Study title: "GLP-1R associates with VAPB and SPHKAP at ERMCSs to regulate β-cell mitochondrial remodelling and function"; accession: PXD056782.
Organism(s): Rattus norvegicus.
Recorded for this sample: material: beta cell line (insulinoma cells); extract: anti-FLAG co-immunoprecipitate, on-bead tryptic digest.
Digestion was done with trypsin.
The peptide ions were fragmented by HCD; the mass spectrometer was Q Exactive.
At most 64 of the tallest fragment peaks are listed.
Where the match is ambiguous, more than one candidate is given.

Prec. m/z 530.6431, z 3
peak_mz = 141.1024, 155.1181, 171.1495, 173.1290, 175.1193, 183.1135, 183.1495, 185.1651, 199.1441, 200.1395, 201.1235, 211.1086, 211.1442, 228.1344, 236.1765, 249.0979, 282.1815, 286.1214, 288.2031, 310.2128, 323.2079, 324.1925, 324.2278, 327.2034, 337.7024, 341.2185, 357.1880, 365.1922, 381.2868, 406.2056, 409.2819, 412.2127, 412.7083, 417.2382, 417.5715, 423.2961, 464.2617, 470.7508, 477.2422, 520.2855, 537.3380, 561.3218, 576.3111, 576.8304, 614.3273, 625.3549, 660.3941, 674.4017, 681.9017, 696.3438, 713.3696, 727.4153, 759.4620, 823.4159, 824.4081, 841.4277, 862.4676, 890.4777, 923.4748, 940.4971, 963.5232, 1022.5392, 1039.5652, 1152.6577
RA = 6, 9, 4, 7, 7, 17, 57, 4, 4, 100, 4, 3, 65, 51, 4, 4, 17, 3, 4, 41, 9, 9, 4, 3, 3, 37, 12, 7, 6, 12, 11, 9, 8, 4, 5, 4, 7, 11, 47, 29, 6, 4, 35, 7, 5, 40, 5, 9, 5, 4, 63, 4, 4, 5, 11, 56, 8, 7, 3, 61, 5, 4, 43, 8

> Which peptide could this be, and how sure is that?
NLLPIVVQHVAGSSR, probability 0.99

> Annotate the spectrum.
171.1495 = int(VV-CO), 175.1193 = y1, 183.1495 = int(LP-CO), 199.1441 = int(VV), 200.1395 = a2, 211.1086 = b2-NH3, 211.1442 = int(LP), 228.1344 = b2, 310.2128 = int(PIV), 323.2079 = b3-H2O, 324.1925 = b3-NH3, 324.2278 = int(LLP), 327.2034 = int(VVQ), 341.2185 = b3, 357.1880 = y7^2, 365.1922 = int(VQH), 406.2056 = y4, 409.2819 = int(PIVV), 412.2127 = y8-H2O^2, 412.7083 = y8-NH3^2, 417.2382 = y12^3, 417.5715 = y12^3 isotope, 423.2961 = int(LPIV), 464.2617 = int(VVQH), 470.7508 = y9^2, 477.2422 = y5, 520.2855 = y10^2, 537.3380 = int(PIVVQ), 576.3111 = y6, 576.8304 = y11^2, 625.3549 = y12^2, 674.4017 = int(PIVVQH), 681.9017 = y13^2, 696.3438 = y7-NH3, 713.3696 = y7, 823.4159 = y8-H2O, 824.4081 = y8-NH3, 841.4277 = y8, 923.4748 = y9-NH3, 940.4971 = y9, 1022.5392 = y10-NH3, 1039.5652 = y10, 1152.6577 = y11